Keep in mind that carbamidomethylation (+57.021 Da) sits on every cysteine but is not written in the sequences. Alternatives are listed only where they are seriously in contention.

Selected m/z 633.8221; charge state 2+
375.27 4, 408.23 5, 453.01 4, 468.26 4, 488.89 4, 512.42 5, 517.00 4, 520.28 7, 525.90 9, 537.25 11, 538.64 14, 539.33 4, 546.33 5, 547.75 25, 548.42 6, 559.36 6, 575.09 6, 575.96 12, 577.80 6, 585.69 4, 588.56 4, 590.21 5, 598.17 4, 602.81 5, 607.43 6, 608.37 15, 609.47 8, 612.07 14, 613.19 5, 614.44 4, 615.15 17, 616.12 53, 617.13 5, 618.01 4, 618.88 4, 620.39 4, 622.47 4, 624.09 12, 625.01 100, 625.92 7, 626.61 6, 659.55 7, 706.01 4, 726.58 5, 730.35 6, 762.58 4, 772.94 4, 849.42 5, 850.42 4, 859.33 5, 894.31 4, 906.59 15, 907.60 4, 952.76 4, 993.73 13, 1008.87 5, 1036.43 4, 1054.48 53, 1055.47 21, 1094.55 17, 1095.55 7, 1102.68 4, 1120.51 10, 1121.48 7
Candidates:
  IVDW[Dioxidation]LAENFK, 85%
Elemental formula: C59H87N13O18 | Explained intensity: 40% | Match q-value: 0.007 | Source protein: Uncharacterized protein (KP509_36G024300, A0A8T2QBC0) | Measured neutral mass: 1265.630 Da
Labelled peaks: 408.23 = y3; 537.25 = y4; 608.37 = y5; 1054.48 = y8; 546.33 = b4; 730.35 = b6; 859.33 = b7; 1120.51 = b9; 520.28 = y4-17; 590.21 = y5-18; 1036.43 = y8-18; 625.01 = p-18^2; 1055.47 = y8+i; 1121.48 = b9+i

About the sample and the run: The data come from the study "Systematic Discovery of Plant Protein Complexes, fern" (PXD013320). The sample was prepared from Ceratopteris richardii. Recorded for this sample: run type: fraction series; material: frond extract; extract: native extract, size exclusion chromatography. Proteins were subjected to digestion with trypsin. Run on Orbitrap Fusion. Fragment m/z values are accurate only to about 0.5.